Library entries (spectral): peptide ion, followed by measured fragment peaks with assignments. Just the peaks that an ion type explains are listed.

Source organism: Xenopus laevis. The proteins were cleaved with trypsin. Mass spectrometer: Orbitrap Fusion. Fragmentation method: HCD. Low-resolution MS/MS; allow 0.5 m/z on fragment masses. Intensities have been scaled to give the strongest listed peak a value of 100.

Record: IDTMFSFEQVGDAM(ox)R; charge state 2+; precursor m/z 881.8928
> 157.15 : 24 y1-H2O
> 175.24 : 25 y1
> 201.10 : 49 a2
> 229.09 : 38 b2
> 312.11 : 38 b3-H2O
> 330.11 : 100 b3
> 393.09 : 25 y3
> 565.25 : 34 y5
> 608.32 : 26 b5
> 792.26 : 25 y7
> 921.41 : 40 y8
> 922.44 : 28 y8 13C
> 1068.45 : 30 y9
> 1155.40 : 64 y10
> 1156.43 : 35 y10 13C
> 1302.52 : 47 y11
> 1303.51 : 41 y11 13C
Assignment confidence: 99%

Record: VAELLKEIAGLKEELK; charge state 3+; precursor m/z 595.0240
> 129.05 : 100 y1-H2O
> 143.07 : 41 a2
> 147.10 : 51 y1
> 171.03 : 38 b2
> 260.21 : 43 y2
> 300.11 : 40 b3
> 484.26 : 27 b9^2+
> 538.53 : 32 y14^3+
> 628.40 : 23 y5-H2O
> 629.31 : 52 y11^2+
> 686.12 : 49 y12^2+
> 698.13 : 18 b13^2+
> 762.24 : 22 b14^2+
> 807.04 : 55 y14^2+
> 833.59 : 27 y15-H2O^2+
> 842.17 : 37 y15^2+
> 887.45 : 20 y8
> 1000.52 : 11 y9
> 1006.62 : 9 b10-H2O
> 1024.64 : 11 b10
> 1129.56 : 35 y10
> 1130.66 : 10 y10 13C
> 1257.68 : 13 y11
Assignment confidence: 99%